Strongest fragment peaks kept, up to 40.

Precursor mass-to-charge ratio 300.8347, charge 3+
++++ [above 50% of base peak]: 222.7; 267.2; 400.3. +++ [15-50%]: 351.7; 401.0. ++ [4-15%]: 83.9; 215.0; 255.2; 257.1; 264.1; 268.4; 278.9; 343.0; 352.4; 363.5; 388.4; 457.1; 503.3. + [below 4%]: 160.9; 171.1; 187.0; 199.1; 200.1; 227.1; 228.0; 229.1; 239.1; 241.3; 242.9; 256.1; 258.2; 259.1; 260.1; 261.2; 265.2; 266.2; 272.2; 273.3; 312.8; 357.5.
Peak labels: y4 = 388.4 | y7++ = 351.7 | y7-H2O++ = 343.0 | b4 or y8++ = 400.3
Candidates:
1) TPSNLAAAR | 0.75
Precursor neutral mass: 899.482 Da

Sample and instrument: Taxonomy: Homo sapiens. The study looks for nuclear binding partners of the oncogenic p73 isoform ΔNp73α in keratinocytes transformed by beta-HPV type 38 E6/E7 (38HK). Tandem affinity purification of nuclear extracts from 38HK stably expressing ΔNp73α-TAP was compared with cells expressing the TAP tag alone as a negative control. Conditions of this sample: strain: 38HK (HPV38 E6/E7-transformed keratinocytes); material: nuclear protein extract; extract: tandem affinity purification (IgG then calmodulin). The protease here was trypsin. Instrument: LTQ Orbitrap Elite, CID. MS2 resolution: low (0.5 m/z tolerance).